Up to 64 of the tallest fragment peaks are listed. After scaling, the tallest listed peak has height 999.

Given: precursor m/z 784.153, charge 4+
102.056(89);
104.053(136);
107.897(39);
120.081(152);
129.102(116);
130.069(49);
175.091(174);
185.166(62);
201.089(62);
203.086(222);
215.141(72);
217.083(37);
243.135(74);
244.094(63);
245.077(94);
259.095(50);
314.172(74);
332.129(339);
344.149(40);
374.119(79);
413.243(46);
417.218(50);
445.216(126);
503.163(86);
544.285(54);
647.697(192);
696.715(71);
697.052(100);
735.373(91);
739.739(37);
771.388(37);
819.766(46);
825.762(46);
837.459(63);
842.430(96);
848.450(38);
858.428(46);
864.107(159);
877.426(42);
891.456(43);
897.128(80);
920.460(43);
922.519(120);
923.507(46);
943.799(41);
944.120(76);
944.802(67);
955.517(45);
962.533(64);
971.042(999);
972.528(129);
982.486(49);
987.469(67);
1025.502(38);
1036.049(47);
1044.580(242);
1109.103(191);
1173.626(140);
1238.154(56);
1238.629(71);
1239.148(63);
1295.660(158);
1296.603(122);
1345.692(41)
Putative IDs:
- MAELVDEEEFPGLLERNLENKNQLFR	0.90
Mods: none | Chemical formula: C137H217N37O45S | Monoisotopic mass: 3132.5550 Da | Share of listed intensity explained: 73% | Bonds covered: 11 of 25 | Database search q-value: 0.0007 | Precursor neutral mass: 3132.583 Da | Residues the ladder does not order: M1-A2, G12-L13, L14-R26
Marked peaks:
102.056(89) imm E;
104.053(136) imm M;
107.897(39) unknown;
120.081(152) imm F;
129.102(116) unknown;
130.069(49) unknown;
175.091(174) a2;
185.166(62) unknown;
201.089(62) internal AE;
203.086(222) b2;
215.141(72) internal EL-CO;
217.083(37) internal DE-CO;
243.135(74) internal EL;
244.094(63) internal EN;
245.077(94) internal DE;
259.095(50) internal EE;
314.172(74) internal AEL;
332.129(339) b3;
344.149(40) internal VDE;
374.119(79) unknown;
413.243(46) internal AELV;
417.218(50) a4;
445.216(126) b4;
503.163(86) internal DEEE;
544.285(54) b5;
647.697(192) y16+++;
696.715(71) y17+++;
697.052(100) y17+++ isotope;
735.373(91) unknown;
739.739(37) y18+++;
771.388(37) unknown;
819.766(46) unknown;
825.762(46) y20+++;
837.459(63) y13++;
842.430(96) unknown;
848.450(38) unknown;
858.428(46) unknown;
864.107(159) y21+++;
877.426(42) unknown;
891.456(43) unknown;
897.128(80) y22+++;
920.460(43) unknown;
922.519(120) y15++;
923.507(46) unknown;
943.799(41) unknown;
944.120(76) unknown;
944.802(67) unknown;
955.517(45) unknown;
962.533(64) y16-NH3++;
971.042(999) y16++;
972.528(129) unknown;
982.486(49) unknown;
987.469(67) unknown;
1025.502(38) unknown;
1036.049(47) unknown;
1044.580(242) y17++;
1109.103(191) y18++;
1173.626(140) y19++;
1238.154(56) y20++;
1238.629(71) unknown;
1239.148(63) unknown;
1295.660(158) y21++;
1296.603(122) unknown;
1345.692(41) unknown

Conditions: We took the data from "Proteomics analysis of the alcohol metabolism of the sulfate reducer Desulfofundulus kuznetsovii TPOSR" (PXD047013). The sample is from Desulfofundulus sp. TPOSR. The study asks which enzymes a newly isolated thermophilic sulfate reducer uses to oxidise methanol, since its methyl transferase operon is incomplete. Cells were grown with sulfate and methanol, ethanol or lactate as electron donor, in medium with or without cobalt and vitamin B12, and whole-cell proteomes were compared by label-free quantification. Digested with trypsin. Acquisition details: instrument Orbitrap Exploris 480, fragmentation HCD.